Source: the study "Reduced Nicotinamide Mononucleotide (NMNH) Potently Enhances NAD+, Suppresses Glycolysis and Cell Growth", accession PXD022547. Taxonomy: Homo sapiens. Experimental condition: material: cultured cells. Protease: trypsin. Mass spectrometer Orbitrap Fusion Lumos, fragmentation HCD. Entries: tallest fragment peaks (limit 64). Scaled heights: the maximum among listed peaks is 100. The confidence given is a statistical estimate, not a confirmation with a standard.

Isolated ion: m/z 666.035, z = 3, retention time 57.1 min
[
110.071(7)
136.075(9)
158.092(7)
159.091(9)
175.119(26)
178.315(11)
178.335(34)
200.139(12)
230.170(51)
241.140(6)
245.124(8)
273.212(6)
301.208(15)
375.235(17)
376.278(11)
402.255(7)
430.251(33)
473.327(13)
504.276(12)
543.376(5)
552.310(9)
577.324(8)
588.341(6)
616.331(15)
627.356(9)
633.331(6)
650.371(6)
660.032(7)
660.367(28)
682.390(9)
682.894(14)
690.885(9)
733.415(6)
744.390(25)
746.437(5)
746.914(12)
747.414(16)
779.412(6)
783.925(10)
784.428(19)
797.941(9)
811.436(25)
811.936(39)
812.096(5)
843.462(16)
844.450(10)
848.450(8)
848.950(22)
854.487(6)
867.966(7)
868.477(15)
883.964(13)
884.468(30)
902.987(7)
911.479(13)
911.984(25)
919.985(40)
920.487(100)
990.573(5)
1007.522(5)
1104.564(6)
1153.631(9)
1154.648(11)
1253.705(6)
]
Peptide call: (tmt)-AEWQVYK(tmt)EEISR - 99%
Mods: a TMT 6/10/11-plex tag on the N-terminus and a TMT 6/10/11-plex tag on K7 | Intensity explained: 58% | Backbone bonds with an ion: 11 of 11
Fragment annotation:
| m/z | ion |
|---|---|
| 136.08 | imm Y |
| 158.09 | y1-NH3 |
| 159.09 | imm W |
| 175.12 | y1 |
| 230.17 | cleaved tag |
| 245.12 | y2-NH3 |
| 273.21 | a1 |
| 301.21 | b1 |
| 375.24 | y3 |
| 402.26 | a2 |
| 430.25 | b2 |
| 504.28 | y4 |
| 577.32 | y7²⁺ |
| 588.34 | a3 |
| 616.33 | b3 |
| 633.33 | y5 |
| 650.37 | internal YK(tmt)E |
| 660.03 | precursor-H2O³⁺ |
| 660.37 | precursor-NH3³⁺ |
| 682.39 | b7²⁺ |
| 682.89 | b7²⁺ M+1 |
| 690.89 | y9²⁺ |
| 744.39 | b4 |
| 746.91 | b8²⁺ |
| 747.41 | b8²⁺ M+1 |
| 779.41 | internal YK(tmt)EE |
| 783.93 | y10²⁺ |
| 784.43 | y10²⁺ M+1 |
| 811.44 | b9²⁺ |
| 811.94 | b9²⁺ M+1 |
| 843.46 | b5 |
| 848.45 | y11²⁺ |
| 867.97 | b10²⁺ |
| 902.99 | b11-NH3²⁺ |
| 911.48 | b11²⁺ |
| 911.98 | b11²⁺ M+1 |
| 990.57 | y6 |
| 1153.63 | y7 |